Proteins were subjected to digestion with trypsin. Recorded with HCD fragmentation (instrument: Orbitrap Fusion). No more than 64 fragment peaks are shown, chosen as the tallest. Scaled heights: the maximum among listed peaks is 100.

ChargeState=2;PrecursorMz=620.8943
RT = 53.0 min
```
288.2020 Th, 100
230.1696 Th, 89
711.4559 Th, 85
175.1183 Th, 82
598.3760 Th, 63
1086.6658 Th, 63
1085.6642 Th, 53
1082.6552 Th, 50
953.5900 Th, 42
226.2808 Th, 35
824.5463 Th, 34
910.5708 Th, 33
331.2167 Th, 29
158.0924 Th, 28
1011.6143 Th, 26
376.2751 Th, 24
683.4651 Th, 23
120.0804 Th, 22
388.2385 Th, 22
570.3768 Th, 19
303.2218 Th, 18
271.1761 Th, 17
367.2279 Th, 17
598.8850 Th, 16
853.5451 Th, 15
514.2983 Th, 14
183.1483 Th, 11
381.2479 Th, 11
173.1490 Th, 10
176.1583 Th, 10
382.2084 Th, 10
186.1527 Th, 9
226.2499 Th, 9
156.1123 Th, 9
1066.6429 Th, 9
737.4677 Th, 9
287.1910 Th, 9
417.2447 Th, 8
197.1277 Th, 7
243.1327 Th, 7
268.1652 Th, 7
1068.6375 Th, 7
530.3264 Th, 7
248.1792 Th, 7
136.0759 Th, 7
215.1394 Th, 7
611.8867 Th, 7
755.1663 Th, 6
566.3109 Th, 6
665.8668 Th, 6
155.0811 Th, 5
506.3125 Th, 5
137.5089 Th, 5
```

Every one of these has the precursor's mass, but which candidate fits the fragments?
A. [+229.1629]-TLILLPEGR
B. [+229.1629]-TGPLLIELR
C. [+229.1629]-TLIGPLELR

B
Counting the matched b and y ions gives 3 for A, 12 for B and 9 for C.

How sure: 0.99
Matched peaks: 155.0811 [internal GP], 158.0924 [y1-NH3], 175.1183 [y1], 215.1394 [internal IE-CO], 230.1696 [cleaved tag], 243.1327 [internal IE], 268.1652 [internal GPL], 271.1761 [y2-NH3], 288.2020 [y2], 303.2218 [a1], 331.2167 [b1], 381.2479 [internal GPLL], 388.2385 [b2], 417.2447 [y3], 530.3264 [y4], 570.3768 [a4], 598.3760 [b4], 611.8867 [prec-H2O^2+], 683.4651 [a5], 711.4559 [b5], 824.5463 [b6], 853.5451 [y7], 910.5708 [y8], 953.5900 [b7]